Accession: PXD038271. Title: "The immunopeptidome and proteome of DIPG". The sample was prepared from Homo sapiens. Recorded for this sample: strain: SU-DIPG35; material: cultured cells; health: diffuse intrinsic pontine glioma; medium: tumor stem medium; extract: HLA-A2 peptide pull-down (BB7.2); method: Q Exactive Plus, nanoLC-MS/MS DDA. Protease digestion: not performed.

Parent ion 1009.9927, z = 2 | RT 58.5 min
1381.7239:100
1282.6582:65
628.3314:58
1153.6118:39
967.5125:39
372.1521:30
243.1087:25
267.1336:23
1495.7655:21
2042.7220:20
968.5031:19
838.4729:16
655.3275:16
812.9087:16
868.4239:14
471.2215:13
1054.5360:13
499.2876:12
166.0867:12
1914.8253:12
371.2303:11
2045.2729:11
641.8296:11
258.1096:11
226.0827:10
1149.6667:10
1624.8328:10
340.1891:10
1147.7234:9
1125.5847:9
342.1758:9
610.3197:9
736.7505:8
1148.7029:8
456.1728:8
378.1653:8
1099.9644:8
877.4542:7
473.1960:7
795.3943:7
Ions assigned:
166.0867,y1 +F
267.1336,y2 +T
371.2303,b3 +KEI
499.2876,b4 +Q
628.3314,b5 +E
838.4729,b7 +PL
967.5125,b8 +E
1054.5360,b9 +S
1153.6118,b10 +V
1282.6582,b11 +E
641.8296,b11²⁺
1381.7239,b12 +V
1495.7655,b13 +N
378.1653,y3-H2O
610.3197,b5-H2O
868.4239,b15-NH3²⁺
243.1087,int(NQ)
258.1096,int(QE)
340.1891,int(EPL)
342.1758,int(VNQ)
372.1521,int(NQE)
471.2215,int(EVNQ)
655.3275,int(PLESVE)
Ranking:
1. KEIQEPLESVEVNQETF, 0.98
Mods: none; Monoisotopic mass: 2017.9844 Da; Matched intensity: 76%; Cleavages seen: 12 of 16; Protein: Nestin (NES, P48681); Residues: 865-881; Species: Homo sapiens; Measured neutral mass: 2017.971 Da; Stretches of unproven order: K1-I3, P6-L7, Q14-E15